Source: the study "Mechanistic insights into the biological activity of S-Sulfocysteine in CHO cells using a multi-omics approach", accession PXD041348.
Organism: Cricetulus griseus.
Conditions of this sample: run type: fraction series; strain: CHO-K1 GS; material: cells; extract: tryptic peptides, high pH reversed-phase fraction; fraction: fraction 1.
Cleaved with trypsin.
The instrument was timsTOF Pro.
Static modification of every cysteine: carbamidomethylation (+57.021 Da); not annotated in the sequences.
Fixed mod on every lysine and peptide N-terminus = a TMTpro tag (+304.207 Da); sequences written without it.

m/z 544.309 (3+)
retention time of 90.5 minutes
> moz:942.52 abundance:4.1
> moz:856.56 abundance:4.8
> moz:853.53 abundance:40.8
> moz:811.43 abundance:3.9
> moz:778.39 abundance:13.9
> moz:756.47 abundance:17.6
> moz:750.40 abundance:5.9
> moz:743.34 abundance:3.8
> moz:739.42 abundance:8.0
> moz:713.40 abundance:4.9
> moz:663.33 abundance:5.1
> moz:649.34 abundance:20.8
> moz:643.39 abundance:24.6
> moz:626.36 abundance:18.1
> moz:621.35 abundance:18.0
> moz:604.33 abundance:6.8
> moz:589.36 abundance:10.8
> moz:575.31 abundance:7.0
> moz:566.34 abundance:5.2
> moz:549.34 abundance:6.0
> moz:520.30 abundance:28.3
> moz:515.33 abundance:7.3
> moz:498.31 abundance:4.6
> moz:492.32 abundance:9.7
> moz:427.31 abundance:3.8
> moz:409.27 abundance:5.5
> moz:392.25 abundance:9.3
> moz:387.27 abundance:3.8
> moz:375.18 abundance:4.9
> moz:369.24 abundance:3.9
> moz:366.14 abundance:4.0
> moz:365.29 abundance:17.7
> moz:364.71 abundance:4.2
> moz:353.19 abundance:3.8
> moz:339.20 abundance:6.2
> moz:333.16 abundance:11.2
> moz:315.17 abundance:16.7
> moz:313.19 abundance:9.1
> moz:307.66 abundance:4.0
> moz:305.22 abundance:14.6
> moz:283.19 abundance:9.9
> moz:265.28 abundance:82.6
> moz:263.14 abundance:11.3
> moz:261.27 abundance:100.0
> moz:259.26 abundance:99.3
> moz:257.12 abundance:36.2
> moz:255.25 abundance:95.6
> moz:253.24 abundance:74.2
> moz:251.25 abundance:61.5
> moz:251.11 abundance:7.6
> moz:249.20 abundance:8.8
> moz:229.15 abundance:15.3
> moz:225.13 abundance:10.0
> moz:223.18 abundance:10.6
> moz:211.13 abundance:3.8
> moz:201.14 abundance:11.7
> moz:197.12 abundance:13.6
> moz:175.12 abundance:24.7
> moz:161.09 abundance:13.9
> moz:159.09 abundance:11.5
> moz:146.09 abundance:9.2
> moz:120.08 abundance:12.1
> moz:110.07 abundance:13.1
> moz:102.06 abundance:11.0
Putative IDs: {"SQEEPIQQLVR": "99%"}
Elemental formula: C64[13C]7H120N18[15N]2O23 | Theoretical neutral mass: 1629.9011 Da | Matched intensity: 21% | Cleavages seen: 9 of 10 | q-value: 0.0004 | Neutral mass: 1629.905 Da | Stretches of unproven order: L9-V10
Peak identities: 853.53 y7, 520.30 b2, 175.12 y1, 643.39 y5, 649.34 b3, 626.36 y5-NH3, 621.35 a3, 756.47 y6, 778.39 b4, 392.25 b1, 515.33 y4, 750.40 a4, 498.31 y4-NH3, 387.27 y3